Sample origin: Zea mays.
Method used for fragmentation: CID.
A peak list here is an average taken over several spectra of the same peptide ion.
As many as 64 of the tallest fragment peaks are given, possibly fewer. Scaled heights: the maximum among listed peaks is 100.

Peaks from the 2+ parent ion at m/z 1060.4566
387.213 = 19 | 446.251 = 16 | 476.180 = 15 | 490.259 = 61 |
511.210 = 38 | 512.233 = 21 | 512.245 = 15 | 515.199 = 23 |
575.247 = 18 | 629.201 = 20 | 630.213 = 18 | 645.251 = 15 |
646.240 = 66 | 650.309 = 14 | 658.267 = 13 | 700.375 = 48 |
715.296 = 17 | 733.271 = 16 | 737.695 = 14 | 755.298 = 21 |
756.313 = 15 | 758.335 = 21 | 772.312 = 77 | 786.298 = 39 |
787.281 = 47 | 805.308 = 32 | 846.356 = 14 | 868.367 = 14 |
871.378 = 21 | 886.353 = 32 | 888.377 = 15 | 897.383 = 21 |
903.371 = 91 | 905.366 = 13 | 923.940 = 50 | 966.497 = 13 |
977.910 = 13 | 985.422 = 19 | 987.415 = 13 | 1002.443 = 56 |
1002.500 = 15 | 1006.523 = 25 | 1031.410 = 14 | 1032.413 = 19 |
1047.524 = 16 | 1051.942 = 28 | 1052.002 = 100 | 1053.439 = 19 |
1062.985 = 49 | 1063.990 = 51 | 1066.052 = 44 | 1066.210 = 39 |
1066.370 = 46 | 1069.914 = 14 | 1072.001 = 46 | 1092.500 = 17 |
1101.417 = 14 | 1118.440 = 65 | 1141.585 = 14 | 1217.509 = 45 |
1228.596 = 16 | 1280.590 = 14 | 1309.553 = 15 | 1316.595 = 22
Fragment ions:
| m/z | ion |
|---|---|
| 511.210 | y5 |
| 646.240 | b6 |
| 658.267 | y6 |
| 715.296 | y7 |
| 733.271 | b7 |
| 755.298 | y8-NH3 |
| 756.313 | y8-NH3 M+1 |
| 772.312 | y8 |
| 786.298 | b8-H2O |
| 787.281 | b8-NH3 |
| 871.378 | y9 |
| 886.353 | b9-NH3 |
| 903.371 | b9 |
| 985.422 | b10-NH3 |
| 1002.443 | b10 |
| 1031.410 | y10 |
| 1051.942 | p-NH3++ |
| 1101.417 | y11-NH3 |
| 1118.440 | y11 |
| 1217.509 | y12 |
Suggested sequence: DAMDNVSAVVSC[Carbamidomethyl]VGGFGSNSF (prob. 99%)
Modified residues: carbamidomethylation on C12; Elemental formula: C88H134N24O33S2; Bonds covered: 10 of 20; Order not fixed by the main ion series: D1-V6, A8-V9, G17-F21